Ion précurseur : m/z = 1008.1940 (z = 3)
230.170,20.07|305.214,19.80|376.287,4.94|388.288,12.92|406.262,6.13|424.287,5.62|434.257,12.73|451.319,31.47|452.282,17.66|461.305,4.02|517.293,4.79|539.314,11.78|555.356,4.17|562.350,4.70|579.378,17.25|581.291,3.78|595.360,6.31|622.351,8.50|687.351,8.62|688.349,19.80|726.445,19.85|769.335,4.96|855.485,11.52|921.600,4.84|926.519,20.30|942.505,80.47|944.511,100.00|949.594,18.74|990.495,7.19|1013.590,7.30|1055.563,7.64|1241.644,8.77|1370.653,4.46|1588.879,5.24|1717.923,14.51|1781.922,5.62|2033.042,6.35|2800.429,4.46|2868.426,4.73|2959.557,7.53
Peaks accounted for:
305.214,tag ion
406.262,a1
434.257,b1
451.319,y1
517.293,b2-CH4SO
562.350,y2-NH3
579.378,y2
581.291,b2
726.445,y3
855.485,y4
926.519,y5
949.594,b3-CH4SO
1013.590,b3
1055.563,y6
1241.644,y7
1588.879,b9-CH4SO
1717.923,b10-CH4SO
1781.922,b10
2033.042,b12-CH4SO
Proposed sequence: [TMTpro]-EM[Oxidation]K[TMTpro]PPTSQEEWEAEFQK[TMTpro] (secure, 99%)
PTMs: a TMTpro tag on the N-terminus, oxidation on M2, a TMTpro tag on K3 and a TMTpro tag on K17; Calculated mass: 3021.5575 Da; Precursor error: +0.9 ppm; Bond coverage: 10 of 16; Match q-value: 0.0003; Protein match: Heme A synthase COX15 (Cox15, Q8BJ03); Organism: Mus musculus; Observed mass: 3021.560 Da

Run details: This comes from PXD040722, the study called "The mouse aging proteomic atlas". In terms of species, the sample is from Mus musculus. Sample details: strain: C57BL/6J; genotype: wild type; mixed in run: ages 6, 15, 24 and 30 months. The enzyme used for digestion was trypsin. Spectra from Orbitrap Fusion Lumos.